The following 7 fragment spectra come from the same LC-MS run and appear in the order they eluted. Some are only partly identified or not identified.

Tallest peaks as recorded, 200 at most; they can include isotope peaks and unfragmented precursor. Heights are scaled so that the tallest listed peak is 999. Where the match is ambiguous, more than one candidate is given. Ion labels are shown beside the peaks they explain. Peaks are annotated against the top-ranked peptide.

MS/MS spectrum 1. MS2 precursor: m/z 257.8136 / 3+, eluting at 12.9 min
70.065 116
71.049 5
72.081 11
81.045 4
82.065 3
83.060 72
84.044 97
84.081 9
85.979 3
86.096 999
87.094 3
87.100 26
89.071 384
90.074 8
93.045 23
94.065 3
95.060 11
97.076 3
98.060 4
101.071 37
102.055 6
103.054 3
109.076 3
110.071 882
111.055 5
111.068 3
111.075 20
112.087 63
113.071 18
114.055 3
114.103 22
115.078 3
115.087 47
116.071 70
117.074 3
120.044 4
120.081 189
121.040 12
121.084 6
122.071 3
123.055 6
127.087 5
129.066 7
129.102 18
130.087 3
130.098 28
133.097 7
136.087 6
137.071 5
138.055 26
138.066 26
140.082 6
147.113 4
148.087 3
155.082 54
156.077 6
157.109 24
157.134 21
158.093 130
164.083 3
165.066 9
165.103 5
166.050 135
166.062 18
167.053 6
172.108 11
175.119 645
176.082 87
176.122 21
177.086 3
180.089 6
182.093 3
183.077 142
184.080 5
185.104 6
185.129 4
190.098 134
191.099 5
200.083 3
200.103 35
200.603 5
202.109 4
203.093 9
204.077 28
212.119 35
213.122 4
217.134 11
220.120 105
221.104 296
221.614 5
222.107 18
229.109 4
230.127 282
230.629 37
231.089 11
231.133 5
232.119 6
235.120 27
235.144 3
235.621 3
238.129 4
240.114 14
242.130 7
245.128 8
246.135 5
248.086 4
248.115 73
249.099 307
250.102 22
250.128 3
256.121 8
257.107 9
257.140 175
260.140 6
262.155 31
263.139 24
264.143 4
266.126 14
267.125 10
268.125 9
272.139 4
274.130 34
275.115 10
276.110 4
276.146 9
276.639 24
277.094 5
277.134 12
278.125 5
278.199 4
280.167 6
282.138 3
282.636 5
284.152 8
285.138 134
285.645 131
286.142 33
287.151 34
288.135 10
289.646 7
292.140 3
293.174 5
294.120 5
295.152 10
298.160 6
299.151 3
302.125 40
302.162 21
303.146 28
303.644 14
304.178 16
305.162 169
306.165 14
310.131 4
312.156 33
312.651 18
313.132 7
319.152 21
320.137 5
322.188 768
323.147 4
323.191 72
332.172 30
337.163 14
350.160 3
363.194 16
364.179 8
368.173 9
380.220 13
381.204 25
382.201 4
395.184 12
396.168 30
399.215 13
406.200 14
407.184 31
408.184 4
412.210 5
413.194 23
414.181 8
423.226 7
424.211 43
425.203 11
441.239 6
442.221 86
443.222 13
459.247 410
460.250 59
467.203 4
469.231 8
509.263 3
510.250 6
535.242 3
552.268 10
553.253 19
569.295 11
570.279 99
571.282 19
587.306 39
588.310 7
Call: unidentified

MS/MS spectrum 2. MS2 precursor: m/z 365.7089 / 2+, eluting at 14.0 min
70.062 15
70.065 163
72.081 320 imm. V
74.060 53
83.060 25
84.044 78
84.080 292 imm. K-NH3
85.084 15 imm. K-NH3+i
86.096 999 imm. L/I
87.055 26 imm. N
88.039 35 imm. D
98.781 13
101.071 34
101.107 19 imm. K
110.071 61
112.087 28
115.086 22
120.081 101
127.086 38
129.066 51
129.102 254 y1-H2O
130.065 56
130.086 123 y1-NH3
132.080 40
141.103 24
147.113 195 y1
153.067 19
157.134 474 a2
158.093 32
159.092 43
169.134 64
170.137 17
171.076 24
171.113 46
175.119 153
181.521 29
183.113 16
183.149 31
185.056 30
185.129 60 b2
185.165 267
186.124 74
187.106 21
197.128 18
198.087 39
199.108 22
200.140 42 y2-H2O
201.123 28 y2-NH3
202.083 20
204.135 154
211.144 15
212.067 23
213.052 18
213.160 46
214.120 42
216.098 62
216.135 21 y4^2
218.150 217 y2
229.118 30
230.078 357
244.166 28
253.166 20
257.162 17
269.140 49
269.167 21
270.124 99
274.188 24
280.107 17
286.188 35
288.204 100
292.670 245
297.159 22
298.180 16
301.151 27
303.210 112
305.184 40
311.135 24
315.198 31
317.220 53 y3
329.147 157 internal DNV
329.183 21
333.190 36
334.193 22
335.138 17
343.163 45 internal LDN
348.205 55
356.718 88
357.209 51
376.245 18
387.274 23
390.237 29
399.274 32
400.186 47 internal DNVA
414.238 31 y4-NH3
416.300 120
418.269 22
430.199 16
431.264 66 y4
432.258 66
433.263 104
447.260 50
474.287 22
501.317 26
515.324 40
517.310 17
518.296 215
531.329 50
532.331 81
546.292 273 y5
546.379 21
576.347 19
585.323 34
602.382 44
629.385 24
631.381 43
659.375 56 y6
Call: ALDNVAK (confidence 95%)
Share of listed intensity explained: 44%
Looks chimeric with: VIAGSVGK (2+), giving 204.135: y2, 213.160: b2, 390.237: y4, 447.260: y5, 518.296: y6, 631.381: y7

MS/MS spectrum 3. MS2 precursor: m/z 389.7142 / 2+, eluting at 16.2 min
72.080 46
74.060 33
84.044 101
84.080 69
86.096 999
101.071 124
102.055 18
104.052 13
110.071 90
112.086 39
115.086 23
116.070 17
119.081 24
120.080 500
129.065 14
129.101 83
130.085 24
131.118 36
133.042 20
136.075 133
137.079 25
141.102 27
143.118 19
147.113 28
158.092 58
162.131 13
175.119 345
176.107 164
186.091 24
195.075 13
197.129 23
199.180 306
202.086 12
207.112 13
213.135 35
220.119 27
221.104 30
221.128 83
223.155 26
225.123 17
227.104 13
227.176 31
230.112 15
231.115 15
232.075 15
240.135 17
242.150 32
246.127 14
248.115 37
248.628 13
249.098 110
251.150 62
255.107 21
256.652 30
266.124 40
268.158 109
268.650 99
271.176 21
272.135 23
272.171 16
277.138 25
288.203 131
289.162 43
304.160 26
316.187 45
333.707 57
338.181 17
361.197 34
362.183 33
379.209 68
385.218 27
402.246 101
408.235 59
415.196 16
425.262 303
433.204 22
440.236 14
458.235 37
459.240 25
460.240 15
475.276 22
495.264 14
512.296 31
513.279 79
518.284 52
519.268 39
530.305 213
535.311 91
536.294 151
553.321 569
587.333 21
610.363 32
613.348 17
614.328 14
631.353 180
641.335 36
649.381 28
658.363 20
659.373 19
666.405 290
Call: no reliable match

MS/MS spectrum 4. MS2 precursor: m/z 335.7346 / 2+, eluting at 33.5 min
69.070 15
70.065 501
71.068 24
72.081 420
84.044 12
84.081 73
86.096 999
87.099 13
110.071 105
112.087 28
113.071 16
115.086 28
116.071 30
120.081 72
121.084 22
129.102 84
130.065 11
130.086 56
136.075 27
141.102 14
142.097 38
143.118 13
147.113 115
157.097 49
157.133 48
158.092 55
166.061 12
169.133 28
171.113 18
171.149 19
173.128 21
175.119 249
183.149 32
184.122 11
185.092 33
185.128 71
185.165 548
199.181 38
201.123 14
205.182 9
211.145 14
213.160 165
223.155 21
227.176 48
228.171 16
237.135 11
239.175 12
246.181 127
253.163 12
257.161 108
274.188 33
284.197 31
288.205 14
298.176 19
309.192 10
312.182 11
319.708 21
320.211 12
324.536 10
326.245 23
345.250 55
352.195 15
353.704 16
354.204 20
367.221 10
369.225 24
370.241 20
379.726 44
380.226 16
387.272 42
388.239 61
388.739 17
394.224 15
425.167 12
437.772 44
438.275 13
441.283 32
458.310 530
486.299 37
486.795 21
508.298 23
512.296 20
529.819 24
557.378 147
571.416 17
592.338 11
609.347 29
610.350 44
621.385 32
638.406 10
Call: none found

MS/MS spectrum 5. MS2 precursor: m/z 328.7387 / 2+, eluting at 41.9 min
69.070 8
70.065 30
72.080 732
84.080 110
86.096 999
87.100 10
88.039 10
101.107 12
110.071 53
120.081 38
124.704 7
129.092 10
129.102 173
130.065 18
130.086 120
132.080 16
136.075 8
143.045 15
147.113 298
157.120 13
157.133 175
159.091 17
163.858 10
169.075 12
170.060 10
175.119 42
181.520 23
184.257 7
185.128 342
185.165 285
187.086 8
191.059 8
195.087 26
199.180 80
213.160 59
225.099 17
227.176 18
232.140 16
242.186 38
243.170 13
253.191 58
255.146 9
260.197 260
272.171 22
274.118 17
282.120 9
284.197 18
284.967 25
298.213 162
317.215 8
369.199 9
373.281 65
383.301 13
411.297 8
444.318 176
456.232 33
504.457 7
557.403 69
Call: unidentified

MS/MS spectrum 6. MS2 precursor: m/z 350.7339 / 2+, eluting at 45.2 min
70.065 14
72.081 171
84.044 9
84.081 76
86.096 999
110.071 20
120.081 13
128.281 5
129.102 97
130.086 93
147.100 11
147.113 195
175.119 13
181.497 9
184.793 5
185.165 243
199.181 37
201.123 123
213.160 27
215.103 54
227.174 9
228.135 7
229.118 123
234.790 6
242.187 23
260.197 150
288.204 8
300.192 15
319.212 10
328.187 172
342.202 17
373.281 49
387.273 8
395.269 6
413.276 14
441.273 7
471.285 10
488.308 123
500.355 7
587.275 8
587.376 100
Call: no peptide assigned

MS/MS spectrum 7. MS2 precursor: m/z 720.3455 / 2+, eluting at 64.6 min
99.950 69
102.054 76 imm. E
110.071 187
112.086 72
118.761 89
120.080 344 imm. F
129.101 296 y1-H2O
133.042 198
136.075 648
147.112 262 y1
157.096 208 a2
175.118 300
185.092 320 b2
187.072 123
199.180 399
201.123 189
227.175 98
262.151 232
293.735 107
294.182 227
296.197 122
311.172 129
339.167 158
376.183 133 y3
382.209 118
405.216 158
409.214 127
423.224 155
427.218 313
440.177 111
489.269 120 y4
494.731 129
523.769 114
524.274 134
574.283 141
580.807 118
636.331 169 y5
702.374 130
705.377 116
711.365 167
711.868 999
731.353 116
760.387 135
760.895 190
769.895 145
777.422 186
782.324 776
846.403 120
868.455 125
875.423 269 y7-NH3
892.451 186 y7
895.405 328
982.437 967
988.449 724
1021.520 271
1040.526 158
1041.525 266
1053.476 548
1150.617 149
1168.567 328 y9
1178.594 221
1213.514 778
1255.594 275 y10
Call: SPSFEQQFLNDK (confidence 95%)
Share of listed intensity explained: 19%

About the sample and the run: The sample derives from Toxoplasma gondii ME49. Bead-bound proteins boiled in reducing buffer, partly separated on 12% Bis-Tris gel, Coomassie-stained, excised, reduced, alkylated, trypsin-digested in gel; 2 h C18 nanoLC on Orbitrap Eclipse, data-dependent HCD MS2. Sample conditions: strain: ME49; extract: in-gel tryptic digest. Digestion of the proteins employed trypsin. Run on Orbitrap Eclipse.